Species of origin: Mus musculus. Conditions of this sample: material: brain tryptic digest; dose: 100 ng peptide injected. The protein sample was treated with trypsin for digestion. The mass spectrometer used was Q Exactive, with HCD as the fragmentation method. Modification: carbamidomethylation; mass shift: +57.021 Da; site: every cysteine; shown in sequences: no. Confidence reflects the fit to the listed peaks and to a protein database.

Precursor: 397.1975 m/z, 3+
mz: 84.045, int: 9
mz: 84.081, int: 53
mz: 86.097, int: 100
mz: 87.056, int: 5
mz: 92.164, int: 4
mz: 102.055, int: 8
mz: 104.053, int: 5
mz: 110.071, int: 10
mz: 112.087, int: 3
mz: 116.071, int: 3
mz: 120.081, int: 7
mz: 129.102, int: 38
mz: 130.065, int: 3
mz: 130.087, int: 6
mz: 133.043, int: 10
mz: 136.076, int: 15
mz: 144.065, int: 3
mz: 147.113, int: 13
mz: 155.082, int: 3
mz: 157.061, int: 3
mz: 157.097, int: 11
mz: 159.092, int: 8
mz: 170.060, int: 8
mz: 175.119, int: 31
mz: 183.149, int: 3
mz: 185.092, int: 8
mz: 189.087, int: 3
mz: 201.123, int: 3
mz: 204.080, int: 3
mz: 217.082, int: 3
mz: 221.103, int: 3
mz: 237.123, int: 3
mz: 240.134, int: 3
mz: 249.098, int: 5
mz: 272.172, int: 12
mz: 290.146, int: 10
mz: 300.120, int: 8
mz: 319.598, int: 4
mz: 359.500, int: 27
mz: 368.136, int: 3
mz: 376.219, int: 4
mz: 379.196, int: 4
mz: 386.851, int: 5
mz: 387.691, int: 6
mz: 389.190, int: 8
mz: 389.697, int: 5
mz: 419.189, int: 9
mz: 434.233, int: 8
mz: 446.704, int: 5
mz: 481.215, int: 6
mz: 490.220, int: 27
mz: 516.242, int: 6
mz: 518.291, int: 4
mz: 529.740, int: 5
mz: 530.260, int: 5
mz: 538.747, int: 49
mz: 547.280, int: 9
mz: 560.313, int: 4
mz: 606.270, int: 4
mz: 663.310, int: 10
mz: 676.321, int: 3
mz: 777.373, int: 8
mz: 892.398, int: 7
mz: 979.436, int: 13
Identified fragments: y1 +R 175.119 | y2 +D 290.146 | y3 +E 419.189 | y4 +K 547.280 | y5 +E 676.321 | y6 +T 777.373 | y6^2+ 389.190 | y7 +D 892.398 | y7^2+ 446.704 | y8 +S 979.436 | y8^2+ 490.220 | y9^2+ +P 538.747 | y9^3+ 359.500 | y4-NH3 530.260 | y8-H2O^2+ 481.215 | y9-H2O^2+ 529.740 | a2 183.149 | internal PS-CO 157.097 | internal PS 185.092 | internal DT-CO 189.087 | internal DT 217.082 | internal PSD 300.120 | imm(E-H2O) 84.045 | imm(K-NH3) 84.081 | imm(L/I) 86.097 | imm(E) 102.055 | imm(R-NH3) 112.087
ID: LPSDTEKEDR
Assignment confidence: very strong, 99%
Modifications: none
Molecular formula: C48H80N14O21
Theoretical neutral mass: 1188.5622 Da
Matched intensity: 64%
Bonds covered: 9 of 9
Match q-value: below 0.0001
Protein match: Reticulon-4 (Rtn4, Q99P72)